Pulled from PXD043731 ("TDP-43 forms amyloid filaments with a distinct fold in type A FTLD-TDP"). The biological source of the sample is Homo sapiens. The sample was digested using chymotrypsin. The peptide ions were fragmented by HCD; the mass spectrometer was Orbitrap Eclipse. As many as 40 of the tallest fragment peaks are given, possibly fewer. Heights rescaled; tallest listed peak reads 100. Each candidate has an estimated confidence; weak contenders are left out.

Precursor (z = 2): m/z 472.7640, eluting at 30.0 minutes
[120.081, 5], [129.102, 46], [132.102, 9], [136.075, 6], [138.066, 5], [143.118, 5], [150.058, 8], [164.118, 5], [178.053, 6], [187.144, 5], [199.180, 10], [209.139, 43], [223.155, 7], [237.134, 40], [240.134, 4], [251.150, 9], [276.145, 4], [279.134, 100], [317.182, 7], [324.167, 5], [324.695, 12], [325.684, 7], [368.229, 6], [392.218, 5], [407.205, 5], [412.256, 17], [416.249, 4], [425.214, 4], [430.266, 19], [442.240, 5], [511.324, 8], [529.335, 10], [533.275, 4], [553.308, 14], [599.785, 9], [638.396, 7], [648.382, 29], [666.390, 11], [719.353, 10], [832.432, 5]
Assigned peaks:
y2 +PY 279.134
y3 +L 392.218
b2 +HV 237.134
b3 +S 324.167
b4 +T 425.214
b5 +K 553.308
b6 +L 666.390
b4-H2O 407.205
b6-H2O 648.382
b6-H2O²⁺ 324.695
a2 209.139
a6 638.396
internal STK 317.182
internal VSTK 416.249
internal STKL 430.266
immonium Y 136.075
Potential peptides: {"HVSTKLPY": 0.99}
Mods: none
Theoretical neutral mass: 943.5127 Da
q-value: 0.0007
Protein's organism: Homo sapiens
Precursor neutral mass: 943.513 Da